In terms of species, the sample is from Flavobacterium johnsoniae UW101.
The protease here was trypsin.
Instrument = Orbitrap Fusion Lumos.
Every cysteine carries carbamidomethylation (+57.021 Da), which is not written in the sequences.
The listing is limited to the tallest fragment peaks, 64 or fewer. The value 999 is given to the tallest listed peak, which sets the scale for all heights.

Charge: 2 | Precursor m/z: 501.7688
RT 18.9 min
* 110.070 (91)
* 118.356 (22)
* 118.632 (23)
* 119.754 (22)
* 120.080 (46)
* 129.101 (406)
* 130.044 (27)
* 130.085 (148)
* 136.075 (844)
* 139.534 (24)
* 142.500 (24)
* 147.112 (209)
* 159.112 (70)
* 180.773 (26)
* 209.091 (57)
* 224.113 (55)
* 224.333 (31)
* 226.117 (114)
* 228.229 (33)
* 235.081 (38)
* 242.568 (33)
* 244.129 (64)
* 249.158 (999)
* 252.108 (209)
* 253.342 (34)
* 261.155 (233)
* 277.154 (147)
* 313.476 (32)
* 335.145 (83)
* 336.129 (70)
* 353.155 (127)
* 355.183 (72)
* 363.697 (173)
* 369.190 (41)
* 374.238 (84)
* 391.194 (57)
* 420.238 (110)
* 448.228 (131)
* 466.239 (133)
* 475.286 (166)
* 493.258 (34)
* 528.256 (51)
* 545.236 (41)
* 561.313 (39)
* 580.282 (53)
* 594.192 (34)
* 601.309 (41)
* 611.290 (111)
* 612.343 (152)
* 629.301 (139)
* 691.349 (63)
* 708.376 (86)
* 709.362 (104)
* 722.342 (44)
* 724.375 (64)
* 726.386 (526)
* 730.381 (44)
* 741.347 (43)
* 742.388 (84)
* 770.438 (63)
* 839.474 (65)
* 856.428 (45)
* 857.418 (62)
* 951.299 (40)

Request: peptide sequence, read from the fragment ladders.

For precursor m/z 501.7688 and charge 2+: neutral mass 1001.523 Da.

y ions, from the C-terminus, starting at water plus a proton (19.018):
y1 147.112: +128.094 = K
y2 261.155: +114.043 = N
y3 374.238: +113.083 = L/I
y4 475.286: +101.048 = T
y5 612.343: +137.057 = H
y6 726.386: +114.043 = N
y7 839.474: +113.088 = L/I
MH+ exceeds the last y ion by 163.06, corresponding to Y

b series (read from the N-terminus; start 1.007, a proton):
b2 277.154: +276.147 = a gap consistent with L/I + Y
b3 391.194: +114.040 = N
b4 528.256: +137.062 = H
b5 629.301: +101.045 = T
b6 742.388: +113.087 = L/I
b7 856.428: +114.040 = N
Between the last b ion and the whole peptide (MH+ - H2O): 128.09 = K

Match = YINHTINK, mass (calc.) = 1001.529 Da. Note that the steps do not separate L from I.

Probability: 99%
Ions assigned: 110.070 imm(H) | 129.101 y1-H2O | 130.085 y1-NH3 | 136.075 imm(Y) | 147.112 y1 | 224.113 int NH-CO | 244.129 y2-NH3 | 249.158 a2 | 252.108 int NH | 261.155 y2 | 277.154 b2 | 335.145 int NHT-H2O | 353.155 int NHT | 355.183 y6-NH3(2+) | 363.697 y6(2+) | 374.238 y3 | 391.194 b3 | 420.238 y7(2+) | 466.239 int INHT | 475.286 y4 | 493.258 precursor-NH3(2+) | 528.256 b4 | 601.309 a5 | 611.290 b5-H2O | 612.343 y5 | 629.301 b5 | 708.376 y6-H2O | 709.362 y6-NH3 | 724.375 b6-H2O | 726.386 y6 | 742.388 b6 | 839.474 y7 | 856.428 b7